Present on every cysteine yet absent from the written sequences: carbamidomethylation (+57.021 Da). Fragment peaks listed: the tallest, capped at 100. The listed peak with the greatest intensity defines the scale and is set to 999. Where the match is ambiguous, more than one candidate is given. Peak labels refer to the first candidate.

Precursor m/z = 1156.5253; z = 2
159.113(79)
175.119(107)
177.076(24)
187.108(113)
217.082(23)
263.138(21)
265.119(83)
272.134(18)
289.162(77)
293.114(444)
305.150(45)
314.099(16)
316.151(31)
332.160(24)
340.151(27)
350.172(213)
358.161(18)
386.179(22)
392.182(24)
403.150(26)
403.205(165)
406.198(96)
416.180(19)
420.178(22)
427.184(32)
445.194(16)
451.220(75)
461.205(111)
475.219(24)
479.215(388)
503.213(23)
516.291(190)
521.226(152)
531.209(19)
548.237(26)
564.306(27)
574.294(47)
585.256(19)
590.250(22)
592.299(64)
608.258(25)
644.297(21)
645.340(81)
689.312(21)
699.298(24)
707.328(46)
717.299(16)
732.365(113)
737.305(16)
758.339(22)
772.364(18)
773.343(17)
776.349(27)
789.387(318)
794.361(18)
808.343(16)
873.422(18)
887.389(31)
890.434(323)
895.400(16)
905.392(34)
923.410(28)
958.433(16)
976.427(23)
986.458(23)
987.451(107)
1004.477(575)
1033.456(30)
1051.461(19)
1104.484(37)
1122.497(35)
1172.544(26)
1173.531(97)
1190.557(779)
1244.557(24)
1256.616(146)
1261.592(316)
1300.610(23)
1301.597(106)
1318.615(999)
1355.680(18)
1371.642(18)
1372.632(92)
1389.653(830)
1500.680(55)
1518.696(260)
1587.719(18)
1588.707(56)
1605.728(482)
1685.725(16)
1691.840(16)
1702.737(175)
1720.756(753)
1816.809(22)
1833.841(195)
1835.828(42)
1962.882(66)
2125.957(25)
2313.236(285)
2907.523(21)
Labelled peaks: 1318.615 = y12, 1389.653 = y13, 1190.557 = y10, 1720.756 = y16, 1004.477 = y9, 1605.728 = y15, 293.114 = internal-YE, 479.215 = b4, 890.434 = y8, 789.387 = y7, 1261.592 = y11, 1518.696 = y14, 350.172 = b3, 1833.841 = y17, 516.291 = y4, 1702.737 = y16-H2O, 403.205 = y3, 521.226 = internal-YEID, 187.108 = b2, 732.365 = y6, 461.205 = b4-H2O, 175.119 = y1, 987.451 = y9-NH3, 1301.597 = y12-NH3, 1173.531 = y10-NH3, 406.198 = internal-YEI, 1372.632 = y13-NH3, 265.119 = internal-YE-CO, 159.113 = a2, 289.162 = y2, 451.220 = a4, 1962.882 = y18, 592.299 = b5, 1588.707 = y15-NH3, 1500.680 = y14-H2O, 574.294 = b5-H2O, 707.328 = b6, 1104.484 = b11-H2O, 1122.497 = b11, 905.392 = b8-H2O, 316.151 = internal-IDS, 1033.456 = b10-H2O, 776.349 = b7-H2O, 340.151 = internal-EID-H2O, 564.306 = a5, 403.150 = internal-DSEA, 1172.544 = y10-H2O, 2125.957 = y19, 332.160 = b3-H2O, 392.182 = internal-VYE, 1244.557 = y11-NH3, 976.427 = b9-H2O, 1300.610 = y12-H2O, 986.458 = y9-H2O, 217.082 = internal-SE, 386.179 = y3-NH3, 1816.809 = y17-NH3, 689.312 = b6-H2O, 263.138 = internal-VY, 1051.461 = b10, 1371.642 = y13-H2O, 272.134 = y2-NH3, 794.361 = b7, 1587.719 = y15-H2O, 772.364 = y7-NH3, 358.161 = internal-EID, 445.194 = internal-EIDS
Matches:
* SVYEIDSEAGAWNTGSELNNR | confident
Molecular formula: C97H146N28O38; Calculated mass: 2311.0353 Da; Precursor error: +0.3 ppm; Share of listed intensity explained: 89%; Bonds covered: 18 of 20; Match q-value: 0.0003; Source protein: Glutamine synthetase (glnA3, A0ABY3Z7X3); Position in protein: 147-167; Measured neutral mass: 2311.036 Da

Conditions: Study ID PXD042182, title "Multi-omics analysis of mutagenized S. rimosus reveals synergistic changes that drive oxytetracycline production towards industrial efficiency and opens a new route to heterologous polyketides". Species sampled: Streptomyces rimosus subsp. rimosus. Conditions of this sample: material: cells. The digesting enzyme was trypsin. Instrument | Q Exactive HF. Where isotope peaks gave a fragment's charge, it was converted to its singly charged m/z.